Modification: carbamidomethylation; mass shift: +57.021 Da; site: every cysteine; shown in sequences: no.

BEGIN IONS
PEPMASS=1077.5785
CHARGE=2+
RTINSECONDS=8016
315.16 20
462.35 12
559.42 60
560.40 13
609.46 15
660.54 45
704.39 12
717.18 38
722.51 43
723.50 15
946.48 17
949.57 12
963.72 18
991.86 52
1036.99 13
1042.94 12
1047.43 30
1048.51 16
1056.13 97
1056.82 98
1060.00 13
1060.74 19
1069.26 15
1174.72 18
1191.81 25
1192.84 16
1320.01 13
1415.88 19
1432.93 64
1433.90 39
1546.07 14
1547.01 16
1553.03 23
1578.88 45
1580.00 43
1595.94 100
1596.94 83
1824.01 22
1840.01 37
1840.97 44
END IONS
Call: [+43.0058]-EWLHIARIEQLYPFPAK - likely
Precursor neutral mass: 2153.142 Da
Ion assignments: 315.16 is y3, 462.35 is y4, 559.42 is y5, 560.40 is y5 isotope, 609.46 is b4, 660.54 is b10^2+, 704.39 is b5-H2O, 717.18 is y12^2+ or b11^2+, 722.51 is y6 or b5, 949.57 is b7, 963.72 is y8, 991.86 is y16^2+, 1174.72 is b9-NH3, 1191.81 is b9, 1192.84 is b9 isotope, 1415.88 is b11-NH3 or y12-NH3, 1432.93 is y12, 1433.90 is y12 isotope, 1546.07 is y13, 1547.01 is y13 isotope, 1578.88 is b12-NH3, 1580.00 is b12-NH3 isotope, 1595.94 is b12, 1596.94 is b12 isotope, 1840.01 is b14, 1840.97 is b14 isotope

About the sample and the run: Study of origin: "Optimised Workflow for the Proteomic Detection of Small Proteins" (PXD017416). Source species: Bacillus subtilis subsp. subtilis str. 168. Experimental condition: strain: 168 trp+; material: cells; extract: Lys-C digest; method: LTQ Orbitrap Elite, CID. The data were collected using CID fragmentation. Low-resolution MS/MS; allow 0.5 m/z on fragment masses.